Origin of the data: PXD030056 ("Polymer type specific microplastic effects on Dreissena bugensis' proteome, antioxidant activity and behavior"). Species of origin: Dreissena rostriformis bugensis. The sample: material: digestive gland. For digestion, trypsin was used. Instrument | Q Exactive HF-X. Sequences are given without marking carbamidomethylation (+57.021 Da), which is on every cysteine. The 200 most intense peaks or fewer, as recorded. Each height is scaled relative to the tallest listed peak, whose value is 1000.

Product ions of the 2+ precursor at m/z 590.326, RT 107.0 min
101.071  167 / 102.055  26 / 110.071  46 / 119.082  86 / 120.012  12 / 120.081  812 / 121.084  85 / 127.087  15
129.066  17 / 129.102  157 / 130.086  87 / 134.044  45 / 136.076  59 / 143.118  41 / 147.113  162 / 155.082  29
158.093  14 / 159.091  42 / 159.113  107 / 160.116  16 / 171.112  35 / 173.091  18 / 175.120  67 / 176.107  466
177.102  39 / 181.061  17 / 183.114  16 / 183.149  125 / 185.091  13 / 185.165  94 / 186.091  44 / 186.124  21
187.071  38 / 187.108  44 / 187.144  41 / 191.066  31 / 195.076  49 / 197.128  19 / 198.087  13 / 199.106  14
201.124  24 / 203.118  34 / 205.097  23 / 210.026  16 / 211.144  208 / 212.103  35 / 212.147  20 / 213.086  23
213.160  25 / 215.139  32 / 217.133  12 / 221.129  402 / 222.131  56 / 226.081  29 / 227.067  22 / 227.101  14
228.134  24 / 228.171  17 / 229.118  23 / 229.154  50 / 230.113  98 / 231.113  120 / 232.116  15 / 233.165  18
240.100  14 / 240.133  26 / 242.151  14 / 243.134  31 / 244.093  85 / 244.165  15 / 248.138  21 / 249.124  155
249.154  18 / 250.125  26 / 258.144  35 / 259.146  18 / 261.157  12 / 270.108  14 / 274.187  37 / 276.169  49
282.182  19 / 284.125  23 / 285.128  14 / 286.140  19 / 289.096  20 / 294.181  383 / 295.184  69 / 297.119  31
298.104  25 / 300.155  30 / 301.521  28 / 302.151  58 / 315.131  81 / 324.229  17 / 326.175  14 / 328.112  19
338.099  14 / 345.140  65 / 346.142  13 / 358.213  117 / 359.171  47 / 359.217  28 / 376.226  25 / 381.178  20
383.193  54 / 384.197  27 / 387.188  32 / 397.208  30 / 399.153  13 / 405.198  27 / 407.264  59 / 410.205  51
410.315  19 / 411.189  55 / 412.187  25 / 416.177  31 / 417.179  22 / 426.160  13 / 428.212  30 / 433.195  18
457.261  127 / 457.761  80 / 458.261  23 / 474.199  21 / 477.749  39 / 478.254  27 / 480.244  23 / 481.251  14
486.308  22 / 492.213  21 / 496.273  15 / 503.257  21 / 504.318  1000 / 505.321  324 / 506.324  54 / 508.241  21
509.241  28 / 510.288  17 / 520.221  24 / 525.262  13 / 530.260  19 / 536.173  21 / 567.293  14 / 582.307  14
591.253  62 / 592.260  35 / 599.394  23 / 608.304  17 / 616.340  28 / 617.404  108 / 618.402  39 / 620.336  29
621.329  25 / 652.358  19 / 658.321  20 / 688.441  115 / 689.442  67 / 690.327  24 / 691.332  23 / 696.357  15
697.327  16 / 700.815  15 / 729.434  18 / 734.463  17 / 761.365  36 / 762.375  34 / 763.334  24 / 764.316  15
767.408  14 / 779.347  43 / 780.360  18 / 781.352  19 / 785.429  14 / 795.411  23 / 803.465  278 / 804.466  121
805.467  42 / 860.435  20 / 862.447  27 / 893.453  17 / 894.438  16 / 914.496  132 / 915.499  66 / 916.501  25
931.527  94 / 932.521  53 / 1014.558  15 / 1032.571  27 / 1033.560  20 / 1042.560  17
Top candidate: FTQDALPLFK
Match probability: 99%
Chemical formula: C57H86N12O15; Calculated monoisotopic mass: 1178.6336 Da; Backbone bonds with an ion: 9 of 9; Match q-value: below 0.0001; Residues the ladder does not order: none
Matched peaks:
* 101.071 = imm(Q)
* 120.081 = imm(F)
* 121.084 = imm(F) M+1
* 129.102 = y1-H2O
* 130.086 = y1-NH3
* 147.113 = y1
* 183.149 = internal LP-CO
* 187.071 = internal DA
* 211.144 = internal LP
* 212.103 = internal TQ-H2O
* 212.147 = internal LP M+1
* 221.129 = a2
* 222.131 = a2 M+1
* 230.113 = internal TQ
* 231.113 = b2-H2O
* 232.116 = b2-H2O M+1
* 244.093 = internal QD
* 249.124 = b2
* 250.125 = b2 M+1
* 276.169 = y2-H2O
* 282.182 = internal ALP
* 294.181 = y2
* 295.184 = y2 M+1
* 300.155 = internal DAL
* 315.131 = internal QDA
* 324.229 = internal LPL
* 345.140 = internal TQD
* 346.142 = internal TQD M+1
* 358.213 = internal PLF
* 359.171 = b3-H2O
* 359.217 = internal PLF M+1
* 397.208 = internal DALP
* 407.264 = y3
* 416.177 = internal TQDA
* 428.212 = internal QDAL
* 457.261 = y8-H2O^2
* 457.761 = y8-H2O^2 M+1
* 458.261 = y8-H2O^2 M+2
* 474.199 = b4-H2O
* 486.308 = y4-H2O
* 492.213 = b4
* 504.318 = y4
* 505.321 = y4 M+1
* 506.324 = y4 M+2
* 617.404 = y5
* 618.402 = y5 M+1
* 658.321 = b6-H2O
* 688.441 = y6
* 689.442 = y6 M+1
* 803.465 = y7
* 804.466 = y7 M+1
* 805.467 = y7 M+2
* 914.496 = y8-NH3
* 915.499 = y8-NH3 M+1
* 916.501 = y8-NH3 M+2
* 931.527 = y8
* 1014.558 = y9-H2O
* 1032.571 = y9